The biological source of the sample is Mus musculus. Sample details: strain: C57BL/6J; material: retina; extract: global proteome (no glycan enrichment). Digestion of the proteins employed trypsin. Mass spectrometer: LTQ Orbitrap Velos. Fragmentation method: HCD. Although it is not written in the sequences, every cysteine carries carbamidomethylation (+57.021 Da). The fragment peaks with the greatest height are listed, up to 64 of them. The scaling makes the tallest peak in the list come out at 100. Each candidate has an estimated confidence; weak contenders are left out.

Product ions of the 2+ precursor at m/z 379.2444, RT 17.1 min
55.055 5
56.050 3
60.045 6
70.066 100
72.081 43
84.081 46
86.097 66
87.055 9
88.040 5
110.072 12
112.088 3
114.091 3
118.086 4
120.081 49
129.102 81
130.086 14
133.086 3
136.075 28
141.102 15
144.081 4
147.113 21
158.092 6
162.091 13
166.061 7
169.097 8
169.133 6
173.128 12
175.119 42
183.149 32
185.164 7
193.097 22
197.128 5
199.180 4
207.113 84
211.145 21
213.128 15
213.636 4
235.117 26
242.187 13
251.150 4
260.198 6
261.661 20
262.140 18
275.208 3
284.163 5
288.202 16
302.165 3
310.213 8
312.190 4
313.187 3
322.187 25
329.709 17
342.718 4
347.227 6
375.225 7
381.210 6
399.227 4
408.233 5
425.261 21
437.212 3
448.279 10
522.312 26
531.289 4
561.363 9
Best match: VPLTSLK
Certainty: 0.99
Mods: none | Chemical formula: C35H64N8O10 | Bond coverage: 6 of 6 | Source protein: WD repeat-containing protein 37 (Wdr37, Q8CBE3) | Location: 274-280 | Taxon: Mus musculus | Precursor neutral mass: 756.474 Da | Stretches of unproven order: none
Explained peaks: 60.045 -> immonium S; 70.066 -> immonium P; 72.081 -> immonium V; 84.081 -> immonium K-NH3; 86.097 -> immonium L/I; 129.102 -> y(1)-H2O; 130.086 -> y(1)-NH3; 147.113 -> y(1); 169.133 -> a(2); 197.128 -> b(2); 242.187 -> y(2)-H2O; 260.198 -> y(2); 310.213 -> b(3); 312.190 -> int PLT; 329.709 -> y(6)^2+; 347.227 -> y(3); 448.279 -> y(4); 561.363 -> y(5)